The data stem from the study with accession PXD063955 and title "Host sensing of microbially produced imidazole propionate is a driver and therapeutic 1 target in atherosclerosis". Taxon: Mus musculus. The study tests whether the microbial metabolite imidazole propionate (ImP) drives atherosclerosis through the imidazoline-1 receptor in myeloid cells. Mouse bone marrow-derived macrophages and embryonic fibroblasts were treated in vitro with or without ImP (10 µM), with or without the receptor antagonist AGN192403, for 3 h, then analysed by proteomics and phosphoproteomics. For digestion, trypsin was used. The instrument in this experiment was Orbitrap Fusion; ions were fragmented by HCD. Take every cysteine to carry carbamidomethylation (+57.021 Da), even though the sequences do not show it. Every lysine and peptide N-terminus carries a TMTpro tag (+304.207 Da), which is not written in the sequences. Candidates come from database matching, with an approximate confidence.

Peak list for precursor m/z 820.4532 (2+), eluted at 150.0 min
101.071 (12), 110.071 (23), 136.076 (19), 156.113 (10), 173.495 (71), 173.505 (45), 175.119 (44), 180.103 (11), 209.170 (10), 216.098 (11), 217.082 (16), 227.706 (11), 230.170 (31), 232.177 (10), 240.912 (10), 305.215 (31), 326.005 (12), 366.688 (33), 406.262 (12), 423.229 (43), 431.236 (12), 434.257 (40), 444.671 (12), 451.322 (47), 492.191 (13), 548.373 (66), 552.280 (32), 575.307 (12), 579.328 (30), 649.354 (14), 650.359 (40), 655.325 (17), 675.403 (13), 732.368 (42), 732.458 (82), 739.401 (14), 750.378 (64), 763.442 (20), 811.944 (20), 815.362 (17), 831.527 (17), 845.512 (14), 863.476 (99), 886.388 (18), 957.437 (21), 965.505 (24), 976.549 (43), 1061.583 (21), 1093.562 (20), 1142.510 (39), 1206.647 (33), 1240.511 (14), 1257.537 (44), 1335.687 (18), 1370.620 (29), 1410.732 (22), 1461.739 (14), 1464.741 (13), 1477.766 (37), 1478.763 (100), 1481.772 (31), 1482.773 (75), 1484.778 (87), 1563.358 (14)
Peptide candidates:
* EIQGISEQYLR | confident
PTMs: only the fixed ones; Mass error: +1.0 ppm; Share of listed intensity explained: 18%; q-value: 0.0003; Neutral mass: 1638.892 Da; Order not fixed by the main ion series: G4-I5, S6-E7, Q8-L10
Fragment annotation:
Imm-Q: 101.071
Imm-Y: 136.076
y1: 175.119
cleaved tag: 305.215
a1: 406.262
b1: 434.257
y4: 579.328
b3: 675.403
precursor-NH3 2+: 811.944
b5: 845.512
y8: 965.505
b7: 1061.583
y9: 1093.562
y10: 1206.647
b9-NH3: 1335.687